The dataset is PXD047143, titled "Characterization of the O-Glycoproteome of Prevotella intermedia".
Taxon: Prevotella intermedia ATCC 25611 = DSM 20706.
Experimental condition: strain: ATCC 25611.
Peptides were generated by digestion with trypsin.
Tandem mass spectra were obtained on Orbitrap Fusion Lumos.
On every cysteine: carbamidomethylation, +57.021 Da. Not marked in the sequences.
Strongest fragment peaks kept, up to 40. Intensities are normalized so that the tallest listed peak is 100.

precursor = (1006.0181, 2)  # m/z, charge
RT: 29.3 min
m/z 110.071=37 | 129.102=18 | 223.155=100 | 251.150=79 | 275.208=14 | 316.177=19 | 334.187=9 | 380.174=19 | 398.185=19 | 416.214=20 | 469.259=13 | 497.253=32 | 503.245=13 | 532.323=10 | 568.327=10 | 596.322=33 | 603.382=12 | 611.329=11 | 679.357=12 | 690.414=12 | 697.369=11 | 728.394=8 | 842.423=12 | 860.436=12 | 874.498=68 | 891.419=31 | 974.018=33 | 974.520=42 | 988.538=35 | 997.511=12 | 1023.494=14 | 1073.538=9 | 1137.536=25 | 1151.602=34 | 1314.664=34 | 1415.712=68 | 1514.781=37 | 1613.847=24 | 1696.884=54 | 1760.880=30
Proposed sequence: HIM[Oxidation]VVTYYNPSSGTGIKK (99%)
Mods: oxidation on M3; Theoretical neutral mass: 2010.0244 Da; Share of listed intensity explained: 91%; Cleavages seen: 11 of 17; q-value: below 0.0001; Precursor neutral mass: 2010.022 Da
What each peak is:
m/z 110.071=37 (imm. H) | 129.102=18 (y1-H2O) | 223.155=100 (a2) | 251.150=79 (b2) | 275.208=14 (y2) | 316.177=19 (?) | 334.187=9 (b3-CH4SO) | 380.174=19 (b3-H2O) | 398.185=19 (b3) | 416.214=20 (?) | 469.259=13 (a4) | 497.253=32 (b4) | 503.245=13 (?) | 532.323=10 (b5-CH4SO) | 568.327=10 (a5) | 596.322=33 (b5) | 603.382=12 (y6) | 611.329=11 (?) | 679.357=12 (b6-H2O) | 690.414=12 (y7) | 697.369=11 (b6) | 728.394=8 (?) | 842.423=12 (b7-H2O) | 860.436=12 (b7) | 874.498=68 (y9) | 891.419=31 (?) | 974.018=33 (precursor-CH4SO(2+)) | 974.520=42 (precursor-CH4SO(2+) M+1) | 988.538=35 (y10) | 997.511=12 (precursor-NH3(2+)) | 1023.494=14 (b8) | 1073.538=9 (b9-CH4SO) | 1137.536=25 (b9) | 1151.602=34 (y11) | 1314.664=34 (y12) | 1415.712=68 (y13) | 1514.781=37 (y14) | 1613.847=24 (y15) | 1696.884=54 (y16-CH4SO) | 1760.880=30 (y16)